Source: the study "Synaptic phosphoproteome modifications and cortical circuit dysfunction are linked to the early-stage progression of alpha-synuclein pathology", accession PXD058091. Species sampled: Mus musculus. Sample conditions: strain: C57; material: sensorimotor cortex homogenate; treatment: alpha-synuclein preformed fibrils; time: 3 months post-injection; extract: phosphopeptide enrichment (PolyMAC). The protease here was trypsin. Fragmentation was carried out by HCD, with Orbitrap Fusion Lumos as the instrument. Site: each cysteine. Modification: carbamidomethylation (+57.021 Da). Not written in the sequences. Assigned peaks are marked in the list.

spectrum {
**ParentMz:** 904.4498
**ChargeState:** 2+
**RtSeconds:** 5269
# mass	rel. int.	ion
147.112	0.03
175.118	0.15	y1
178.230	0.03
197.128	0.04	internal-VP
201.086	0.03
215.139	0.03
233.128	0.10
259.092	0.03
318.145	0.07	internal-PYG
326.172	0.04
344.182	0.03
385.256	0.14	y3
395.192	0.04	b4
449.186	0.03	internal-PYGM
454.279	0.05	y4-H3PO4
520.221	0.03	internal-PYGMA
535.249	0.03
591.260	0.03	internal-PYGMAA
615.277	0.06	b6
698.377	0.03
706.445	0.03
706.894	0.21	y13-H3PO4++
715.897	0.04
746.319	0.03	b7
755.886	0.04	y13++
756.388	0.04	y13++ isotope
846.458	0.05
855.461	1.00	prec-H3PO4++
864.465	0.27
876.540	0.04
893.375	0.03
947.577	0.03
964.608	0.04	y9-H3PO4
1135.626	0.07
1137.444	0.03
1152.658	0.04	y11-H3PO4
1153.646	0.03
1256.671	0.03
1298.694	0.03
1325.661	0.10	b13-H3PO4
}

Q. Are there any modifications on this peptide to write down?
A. Yes. What should be reported: cyclisation to pyroglutamate on the N-terminus and phosphorylation on S13.

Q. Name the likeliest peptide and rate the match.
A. (pyro)-QSVPYGMAAVIRS(ph)PLR
Est. probability: 99%
Alternatives: none in contention

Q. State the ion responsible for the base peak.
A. The peak at m/z 855.461 comes from prec-H3PO4++, that is, the whole peptide after loss of phosphoric acid.